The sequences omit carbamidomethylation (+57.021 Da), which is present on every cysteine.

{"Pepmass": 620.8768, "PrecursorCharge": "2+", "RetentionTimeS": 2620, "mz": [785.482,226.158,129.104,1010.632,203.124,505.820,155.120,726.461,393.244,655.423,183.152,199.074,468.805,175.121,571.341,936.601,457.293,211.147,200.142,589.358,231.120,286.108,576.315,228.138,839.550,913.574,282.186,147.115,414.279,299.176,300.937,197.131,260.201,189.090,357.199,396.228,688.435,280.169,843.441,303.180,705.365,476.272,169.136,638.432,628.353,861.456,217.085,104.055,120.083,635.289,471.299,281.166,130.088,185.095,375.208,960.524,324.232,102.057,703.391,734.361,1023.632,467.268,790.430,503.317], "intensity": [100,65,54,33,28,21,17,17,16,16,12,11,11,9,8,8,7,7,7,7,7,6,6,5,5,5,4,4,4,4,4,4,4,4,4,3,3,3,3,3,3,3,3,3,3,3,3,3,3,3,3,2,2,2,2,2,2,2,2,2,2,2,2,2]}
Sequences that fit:
1. VMPKPVIAMVR [0.99]
Elemental formula: C56H101N15O12S2 | Calculated mass: 1239.7196 Da | Explained intensity: 54% | Backbone bonds with an ion: 7 of 10 | Protein match: 1,4-dihydroxy-2-naphthoyl-CoA synthase (menB, A0A1D2LP08) | Protein positions: 105-115 | Organism: Brochothrix thermosphacta | Neutral mass: 1239.739 Da
Fragment ions: 104.055 -> imm(M); 169.136 -> internal PV-CO; 175.121 -> y(1); 197.131 -> internal PV; 203.124 -> a(2); 226.158 -> internal PK; 231.120 -> b(2); 357.199 -> internal MPK; 393.244 -> y(7)^2; 457.293 -> y(8)^2; 476.272 -> y(4); 505.820 -> y(9)^2; 571.341 -> y(10)^2; 589.358 -> y(5); 785.482 -> y(7); 913.574 -> y(8); 1010.632 -> y(9)
Looks chimeric with: DTSPIAPQAVIK, charge 2, m/z 620.36; its peaks: 147.115 -> y(1); 217.085 -> b(2); 260.201 -> y(2); 655.423 -> y(6); 726.461 -> y(7); 839.550 -> y(8); 936.601 -> y(9); 1023.632 -> y(10)

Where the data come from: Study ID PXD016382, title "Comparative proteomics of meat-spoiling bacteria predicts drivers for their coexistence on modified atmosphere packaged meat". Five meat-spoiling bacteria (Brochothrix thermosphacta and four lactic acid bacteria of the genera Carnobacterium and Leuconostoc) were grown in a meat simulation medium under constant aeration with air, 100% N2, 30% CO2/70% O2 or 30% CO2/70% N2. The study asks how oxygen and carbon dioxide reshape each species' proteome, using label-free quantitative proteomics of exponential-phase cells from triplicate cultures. Conditions of this sample: material: bacterial cells; medium: meat simulation medium; time: exponential growth phase. The sample was digested using trypsin. Mass spectrometer Q Exactive HF-X, fragmentation HCD.